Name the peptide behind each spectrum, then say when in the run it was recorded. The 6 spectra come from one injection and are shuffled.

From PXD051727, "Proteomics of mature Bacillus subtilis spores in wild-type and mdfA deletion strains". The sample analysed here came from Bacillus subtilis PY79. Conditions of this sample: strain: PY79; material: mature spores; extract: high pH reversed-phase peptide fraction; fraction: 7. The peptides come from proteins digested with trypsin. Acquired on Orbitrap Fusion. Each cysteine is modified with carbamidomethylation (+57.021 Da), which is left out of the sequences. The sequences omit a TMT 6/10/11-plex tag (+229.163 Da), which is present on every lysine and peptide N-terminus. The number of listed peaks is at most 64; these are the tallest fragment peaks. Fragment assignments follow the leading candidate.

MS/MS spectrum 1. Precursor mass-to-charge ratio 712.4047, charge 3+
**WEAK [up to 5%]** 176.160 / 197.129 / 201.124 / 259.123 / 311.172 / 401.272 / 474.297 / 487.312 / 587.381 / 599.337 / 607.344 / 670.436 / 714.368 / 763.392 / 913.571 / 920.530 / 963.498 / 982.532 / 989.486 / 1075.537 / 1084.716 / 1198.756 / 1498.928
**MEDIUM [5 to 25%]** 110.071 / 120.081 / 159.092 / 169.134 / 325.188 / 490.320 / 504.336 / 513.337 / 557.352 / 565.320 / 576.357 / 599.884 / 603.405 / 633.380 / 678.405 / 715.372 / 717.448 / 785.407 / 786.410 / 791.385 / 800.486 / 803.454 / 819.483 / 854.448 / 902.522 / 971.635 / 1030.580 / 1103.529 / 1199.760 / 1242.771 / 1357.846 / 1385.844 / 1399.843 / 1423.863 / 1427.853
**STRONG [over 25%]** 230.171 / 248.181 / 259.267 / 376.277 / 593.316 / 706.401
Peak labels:
376.277: y(1)
490.320: y(2)
603.405: y(3)
717.448: y(4)
593.316: b(3)
706.401: b(4)
803.454: b(5)
902.522: b(6)
1030.580: b(7)
800.486: y(5)-64
913.571: y(6)-64
565.320: a(3)
678.405: a(4)
325.188: PVQ internal
120.081: F immonium
230.171: tag ion
Best match: SFEIPVQQLM[Oxidation]NLNK, 99%
Retention time: 83.4 min

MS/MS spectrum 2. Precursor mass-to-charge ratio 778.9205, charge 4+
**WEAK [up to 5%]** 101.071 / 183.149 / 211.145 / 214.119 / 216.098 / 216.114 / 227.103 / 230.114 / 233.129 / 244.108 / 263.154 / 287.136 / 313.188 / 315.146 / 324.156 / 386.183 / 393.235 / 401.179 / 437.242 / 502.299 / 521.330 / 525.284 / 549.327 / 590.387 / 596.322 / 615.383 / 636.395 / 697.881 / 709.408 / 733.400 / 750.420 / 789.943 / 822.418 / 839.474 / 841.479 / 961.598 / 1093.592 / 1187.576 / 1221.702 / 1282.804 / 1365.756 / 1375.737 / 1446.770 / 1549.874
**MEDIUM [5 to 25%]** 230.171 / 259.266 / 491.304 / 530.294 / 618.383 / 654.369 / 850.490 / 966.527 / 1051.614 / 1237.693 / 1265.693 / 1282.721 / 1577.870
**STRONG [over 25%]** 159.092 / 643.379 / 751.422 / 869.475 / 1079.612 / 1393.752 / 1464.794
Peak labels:
491.304: y(2)
654.369: y(3)
751.422: y(4)
850.490: y(5)
1093.592: y(7)
393.235: b(1)
530.294: b(2)
643.379: b(3)
869.475: b(5)
966.527: b(6)
1079.612: b(7)
1265.693: b(8)
1393.752: b(9)
1464.794: b(10)
1577.870: b(11)
313.188: b(3)-18^2
1375.737: b(9)-18
1446.770: b(10)-18
502.299: a(2)
615.383: a(3)
841.479: a(5)
1051.614: a(7)
1237.693: a(8)
1365.756: a(9)
1549.874: a(11)
183.149: LP-28 internal
211.145: LP internal
214.119: VN internal
216.098: NT internal
216.114: GW-28 internal
227.103: PE internal
230.114: TQ internal
244.108: GW internal
287.136: TQG internal
315.146: WQ internal
324.156: PEP internal
386.183: WQA internal
401.179: NTQG internal
437.242: LPEP internal
521.330: YK internal
525.284: PLWQ internal
596.322: PLWQA internal
618.383: PYK internal
709.408: PLWQAI internal
101.071: Q immonium
159.092: W immonium
230.171: tag ion
Best match: YHLPEPLWQAIVNTQGWVPYKD, 99%
Retention time: 109.7 min

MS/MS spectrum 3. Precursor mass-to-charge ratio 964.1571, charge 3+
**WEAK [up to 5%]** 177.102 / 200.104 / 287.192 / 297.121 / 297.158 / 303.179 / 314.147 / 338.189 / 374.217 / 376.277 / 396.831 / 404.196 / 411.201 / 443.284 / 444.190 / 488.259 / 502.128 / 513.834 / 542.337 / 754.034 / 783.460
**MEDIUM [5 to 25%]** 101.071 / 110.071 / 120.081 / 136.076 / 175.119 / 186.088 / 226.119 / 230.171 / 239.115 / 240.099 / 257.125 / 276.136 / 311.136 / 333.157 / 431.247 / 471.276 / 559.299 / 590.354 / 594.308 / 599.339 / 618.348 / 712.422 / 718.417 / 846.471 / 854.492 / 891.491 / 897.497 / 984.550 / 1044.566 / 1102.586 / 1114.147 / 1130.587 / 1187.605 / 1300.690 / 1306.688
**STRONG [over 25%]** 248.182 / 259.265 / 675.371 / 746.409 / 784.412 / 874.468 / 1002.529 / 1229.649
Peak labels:
175.119: y(1)
303.179: y(3)
374.217: y(4)
488.259: y(5)
559.299: y(6)
784.412: y(8)
897.497: y(9)
1044.566: y(10)
1229.649: y(12)
1300.690: y(13)
287.192: b(1)
471.276: b(3)
618.348: b(4)
675.371: b(5)
746.409: b(6)
874.468: b(7)
1002.529: b(8)
1130.587: b(9)
1187.605: b(10)
443.284: a(3)
590.354: a(4)
718.417: a(6)
846.471: a(7)
1102.586: a(9)
186.088: QG internal
200.104: AQ internal
226.119: PQ internal
257.125: QQ internal
276.136: FQ internal
297.158: PQA internal
314.147: QQG internal
333.157: QGF internal
404.196: FQQ internal
411.201: PQAN internal
101.071: Q immonium
120.081: F immonium
230.171: tag ion
Best match: GPSFGAQQQGFQQAGQFLPQANAGAR, 99%
Retention time: 71.4 min

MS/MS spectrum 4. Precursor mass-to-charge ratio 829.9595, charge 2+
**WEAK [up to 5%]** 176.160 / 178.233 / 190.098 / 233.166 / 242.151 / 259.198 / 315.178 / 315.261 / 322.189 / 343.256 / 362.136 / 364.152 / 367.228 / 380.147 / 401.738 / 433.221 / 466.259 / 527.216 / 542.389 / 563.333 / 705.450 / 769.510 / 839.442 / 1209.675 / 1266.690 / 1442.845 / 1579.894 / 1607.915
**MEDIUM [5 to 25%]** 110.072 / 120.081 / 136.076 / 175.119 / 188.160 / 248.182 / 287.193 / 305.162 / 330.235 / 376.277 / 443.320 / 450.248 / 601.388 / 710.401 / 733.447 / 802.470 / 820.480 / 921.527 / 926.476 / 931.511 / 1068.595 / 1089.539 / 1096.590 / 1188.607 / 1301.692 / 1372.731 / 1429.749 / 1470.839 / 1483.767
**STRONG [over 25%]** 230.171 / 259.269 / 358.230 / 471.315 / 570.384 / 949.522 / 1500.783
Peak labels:
175.119: y(1)
322.189: y(2)
450.248: y(4)
563.333: y(5)
710.401: y(6)
839.442: y(7)
926.476: y(8)
1089.539: y(9)
1188.607: y(10)
1301.692: y(11)
1372.731: y(12)
287.193: b(1)
358.230: b(2)
471.315: b(3)
570.384: b(4)
733.447: b(5)
820.480: b(6)
949.522: b(7)
1096.590: b(8)
1209.675: b(9)
1266.690: b(10)
305.162: y(2)-17
433.221: y(4)-17
802.470: b(6)-18
931.511: b(7)-18
259.198: a(1)
330.235: a(2)
443.320: a(3)
542.389: a(4)
705.450: a(5)
921.527: a(7)
1068.595: a(8)
242.151: IGA internal
362.136: YSE-18 internal
364.152: SEF internal
380.147: YSE internal
527.216: YSEF internal
120.081: F immonium
136.076: Y immonium
230.171: tag ion
Best match: GAIVYSEFIGAFR, 99%
Retention time: 92.1 min

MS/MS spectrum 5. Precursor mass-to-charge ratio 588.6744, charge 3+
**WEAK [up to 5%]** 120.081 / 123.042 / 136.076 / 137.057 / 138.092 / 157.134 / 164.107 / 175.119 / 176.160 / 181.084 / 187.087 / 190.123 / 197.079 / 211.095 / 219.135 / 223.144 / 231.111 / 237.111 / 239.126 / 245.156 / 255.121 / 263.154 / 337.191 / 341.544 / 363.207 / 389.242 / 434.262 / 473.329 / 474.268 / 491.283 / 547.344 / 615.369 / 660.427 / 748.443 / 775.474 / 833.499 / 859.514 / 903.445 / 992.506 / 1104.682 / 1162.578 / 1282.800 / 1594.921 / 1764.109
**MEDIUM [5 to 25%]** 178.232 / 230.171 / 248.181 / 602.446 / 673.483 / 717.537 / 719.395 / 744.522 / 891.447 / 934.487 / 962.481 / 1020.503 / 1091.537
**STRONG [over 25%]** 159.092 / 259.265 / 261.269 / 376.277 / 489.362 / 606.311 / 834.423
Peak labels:
376.277: y(1)
489.362: y(2)
602.446: y(3)
673.483: y(4)
744.522: y(5)
434.262: b(2)
491.283: b(3)
606.311: b(4)
719.395: b(5)
834.423: b(6)
1020.503: b(7)
1091.537: b(8)
1162.578: b(9)
992.506: a(7)
120.081: F immonium
159.092: W immonium
230.171: tag ion
Best match: GFGDLDWAALIK, 99%
Retention time: 105.4 min

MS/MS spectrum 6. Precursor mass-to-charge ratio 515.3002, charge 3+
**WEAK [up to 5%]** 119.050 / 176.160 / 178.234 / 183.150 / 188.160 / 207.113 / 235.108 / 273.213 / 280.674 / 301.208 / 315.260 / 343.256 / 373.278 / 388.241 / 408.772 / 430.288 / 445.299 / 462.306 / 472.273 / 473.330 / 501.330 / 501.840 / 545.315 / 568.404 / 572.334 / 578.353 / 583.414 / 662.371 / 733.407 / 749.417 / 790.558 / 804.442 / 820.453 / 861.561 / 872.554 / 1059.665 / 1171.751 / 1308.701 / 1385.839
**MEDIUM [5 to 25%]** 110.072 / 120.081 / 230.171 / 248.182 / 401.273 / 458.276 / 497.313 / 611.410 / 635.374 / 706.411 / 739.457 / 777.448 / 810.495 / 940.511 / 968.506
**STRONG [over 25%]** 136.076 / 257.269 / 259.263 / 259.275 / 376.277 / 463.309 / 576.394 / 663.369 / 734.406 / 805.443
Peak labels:
376.277: y(1)
463.309: y(2)
576.394: y(3)
739.457: y(4)
810.495: y(5)
301.208: b(1)
388.241: b(2)
663.369: b(5)
734.406: b(6)
805.443: b(7)
968.506: b(8)
445.299: y(2)-18
273.213: a(1)
635.374: a(5)
706.411: a(6)
777.448: a(7)
940.511: a(8)
207.113: AY-28 internal
235.108: AY internal
120.081: F immonium
136.076: Y immonium
230.171: tag ion
Best match: ASAGFAAYISK, 99%
Retention time: 64.7 min